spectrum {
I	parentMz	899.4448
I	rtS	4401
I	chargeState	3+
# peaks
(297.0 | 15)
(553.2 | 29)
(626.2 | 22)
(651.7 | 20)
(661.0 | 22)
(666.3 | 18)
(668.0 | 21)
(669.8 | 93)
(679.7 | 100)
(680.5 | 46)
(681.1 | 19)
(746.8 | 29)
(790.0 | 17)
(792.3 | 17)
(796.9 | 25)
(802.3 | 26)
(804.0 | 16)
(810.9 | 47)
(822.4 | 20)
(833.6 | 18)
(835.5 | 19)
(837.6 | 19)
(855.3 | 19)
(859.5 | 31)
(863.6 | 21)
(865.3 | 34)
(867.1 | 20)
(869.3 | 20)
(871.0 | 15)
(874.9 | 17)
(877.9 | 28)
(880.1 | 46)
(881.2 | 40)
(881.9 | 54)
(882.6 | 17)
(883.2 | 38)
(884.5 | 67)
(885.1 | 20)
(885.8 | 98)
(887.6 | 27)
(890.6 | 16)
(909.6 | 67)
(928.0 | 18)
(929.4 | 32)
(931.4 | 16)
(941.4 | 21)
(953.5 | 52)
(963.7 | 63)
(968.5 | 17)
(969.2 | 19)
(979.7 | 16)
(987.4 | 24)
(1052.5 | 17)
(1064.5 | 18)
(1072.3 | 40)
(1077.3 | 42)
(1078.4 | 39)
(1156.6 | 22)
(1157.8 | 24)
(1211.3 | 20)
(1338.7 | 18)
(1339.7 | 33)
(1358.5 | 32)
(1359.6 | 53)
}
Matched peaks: y5 at 553.2; y6 at 666.3; y9 at 1077.3; y12 at 1358.5; y12^2 at 679.7; y17^2 at 880.1; b13 at 1338.7; b13^2 at 669.8; b16^2 at 810.9; b17^2 at 885.1; b20^2 at 1072.3; b13-H2O^2 at 661.0
Possible identities:
* KPQILQQTSAGGEPAIC[Methylthio]FDIGYSAR (probable, 90%)
Modified residues: methylthio (MMTS) blocking on C17 | Precursor error: +1.0 ppm | Intensity explained: 25% | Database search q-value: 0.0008 | Taxon: Caenorhabditis elegans

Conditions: Organisms in this study: Caenorhabditis elegans and Homo sapiens. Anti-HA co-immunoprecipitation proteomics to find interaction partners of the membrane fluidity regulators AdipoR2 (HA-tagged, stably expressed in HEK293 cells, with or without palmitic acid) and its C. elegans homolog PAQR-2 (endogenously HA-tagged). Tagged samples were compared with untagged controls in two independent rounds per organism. Sample details: material: whole worms; extract: anti-HA immunoprecipitate; method: Orbitrap Fusion, CID ion trap. The proteins were cleaved with trypsin. Fragmentation | CID. Fragment tolerance: 0.5 m/z.